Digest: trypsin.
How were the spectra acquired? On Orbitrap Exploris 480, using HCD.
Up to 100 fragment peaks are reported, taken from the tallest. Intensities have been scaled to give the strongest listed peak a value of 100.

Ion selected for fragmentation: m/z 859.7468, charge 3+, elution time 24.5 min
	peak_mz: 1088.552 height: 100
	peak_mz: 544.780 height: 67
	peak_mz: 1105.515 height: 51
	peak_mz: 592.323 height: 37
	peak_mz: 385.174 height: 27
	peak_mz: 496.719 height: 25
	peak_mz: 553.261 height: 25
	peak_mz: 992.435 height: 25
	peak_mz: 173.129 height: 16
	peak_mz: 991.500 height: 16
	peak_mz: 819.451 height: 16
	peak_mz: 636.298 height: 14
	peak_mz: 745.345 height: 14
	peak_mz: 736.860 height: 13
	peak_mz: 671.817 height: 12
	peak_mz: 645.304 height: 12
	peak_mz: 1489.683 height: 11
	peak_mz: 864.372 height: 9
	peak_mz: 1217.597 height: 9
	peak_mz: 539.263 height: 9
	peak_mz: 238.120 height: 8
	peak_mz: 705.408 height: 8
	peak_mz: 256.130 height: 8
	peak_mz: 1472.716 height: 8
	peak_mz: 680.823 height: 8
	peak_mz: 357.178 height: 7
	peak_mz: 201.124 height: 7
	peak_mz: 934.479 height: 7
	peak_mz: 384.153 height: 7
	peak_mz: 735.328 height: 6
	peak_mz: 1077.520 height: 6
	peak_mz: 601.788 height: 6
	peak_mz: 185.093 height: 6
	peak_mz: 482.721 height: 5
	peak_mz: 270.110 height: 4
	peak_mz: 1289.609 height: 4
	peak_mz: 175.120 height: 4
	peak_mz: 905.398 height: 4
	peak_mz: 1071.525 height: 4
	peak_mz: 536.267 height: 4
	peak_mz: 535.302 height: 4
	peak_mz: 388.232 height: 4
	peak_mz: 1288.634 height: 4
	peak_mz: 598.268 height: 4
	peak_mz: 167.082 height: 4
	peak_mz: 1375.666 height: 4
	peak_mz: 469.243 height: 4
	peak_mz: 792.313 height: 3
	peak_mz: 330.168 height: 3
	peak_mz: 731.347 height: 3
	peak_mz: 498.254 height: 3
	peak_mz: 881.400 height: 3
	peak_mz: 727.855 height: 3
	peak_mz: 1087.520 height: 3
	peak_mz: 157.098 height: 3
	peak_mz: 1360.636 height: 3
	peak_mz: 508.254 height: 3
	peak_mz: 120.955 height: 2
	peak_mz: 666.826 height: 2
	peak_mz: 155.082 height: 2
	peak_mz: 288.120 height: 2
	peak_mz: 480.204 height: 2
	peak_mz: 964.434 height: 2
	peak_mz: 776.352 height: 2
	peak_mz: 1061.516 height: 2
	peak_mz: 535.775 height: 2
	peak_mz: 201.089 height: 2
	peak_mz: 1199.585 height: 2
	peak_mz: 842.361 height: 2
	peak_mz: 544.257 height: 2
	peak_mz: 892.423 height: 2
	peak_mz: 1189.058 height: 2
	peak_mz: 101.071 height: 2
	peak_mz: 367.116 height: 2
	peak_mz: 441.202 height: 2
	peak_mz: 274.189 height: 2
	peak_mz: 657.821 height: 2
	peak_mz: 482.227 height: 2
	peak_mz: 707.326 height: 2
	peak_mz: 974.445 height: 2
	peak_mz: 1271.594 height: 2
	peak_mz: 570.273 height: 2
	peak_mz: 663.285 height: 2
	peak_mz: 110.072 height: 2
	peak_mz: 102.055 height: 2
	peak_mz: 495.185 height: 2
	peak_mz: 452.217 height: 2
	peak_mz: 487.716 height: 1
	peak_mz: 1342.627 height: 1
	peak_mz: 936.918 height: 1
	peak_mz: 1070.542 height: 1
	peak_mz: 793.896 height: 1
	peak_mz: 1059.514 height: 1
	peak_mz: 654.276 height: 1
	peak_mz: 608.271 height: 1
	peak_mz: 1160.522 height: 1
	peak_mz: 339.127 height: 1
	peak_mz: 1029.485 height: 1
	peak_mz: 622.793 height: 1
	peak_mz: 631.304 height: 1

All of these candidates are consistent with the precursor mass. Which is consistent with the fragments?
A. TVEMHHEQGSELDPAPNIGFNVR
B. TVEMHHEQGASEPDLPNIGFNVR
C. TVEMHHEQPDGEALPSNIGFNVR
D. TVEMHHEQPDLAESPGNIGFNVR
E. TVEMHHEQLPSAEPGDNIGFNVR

E, sequence TVEMHHEQLPSAEPGDNIGFNVR. Ion matches (b and y): 16 for A, 16 for B, 16 for C, 16 for D and 34 for E.

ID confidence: 0.99
What each peak is: 101.071 [Q immonium], 102.055 [E immonium], 110.072 [H immonium], 155.082 [internal-PG], 157.098 [internal-PS-CO], 167.082 [internal-PS-H2O], 173.129 [a2], 175.120 [y1], 185.093 [internal-PS], 201.089 [internal-AE], 201.124 [b2], 238.120 [internal-PSA-H2O], 256.130 [internal-PSA], 270.110 [internal-PGD], 274.189 [y2], 288.120 [internal-SAE], 330.168 [b3], 384.153 [internal-PGDN], 385.174 [internal-PSAE], 388.232 [y3], 482.227 [internal-PSAEP], 487.716 [b8-H2O^2+], 496.719 [b8^2+], 508.254 [internal-HEQL], 535.302 [y4], 535.775 [y10-H2O^2+], 536.267 [y10-NH3^2+], 544.257 [b9-H2O^2+], 544.780 [y10^2+], 553.261 [b9^2+], 570.273 [a5], 592.323 [y5], 598.268 [b5], 601.788 [b10^2+], 636.298 [b11-H2O^2+], 645.304 [b11^2+], 671.817 [b12-H2O^2+], 680.823 [b12^2+], 705.408 [y6], 727.855 [y14-H2O^2+], 735.328 [b6], 736.860 [y14^2+], 745.345 [b13^2+], 819.451 [y7], 864.372 [b7], 934.479 [y8], 936.918 [b17^2+], 964.434 [a8], 991.500 [y9], 992.435 [b8], 1070.542 [y10-H2O], 1071.525 [y10-NH3], 1077.520 [a9], 1088.552 [y10], 1105.515 [b9], 1189.058 [y21^2+], 1199.585 [y11-H2O], 1217.597 [y11], 1271.594 [b11-H2O], 1288.634 [y12], 1289.609 [b11], 1342.627 [b12-H2O], 1360.636 [b12], 1375.666 [y13], 1472.716 [y14], 1489.683 [b13]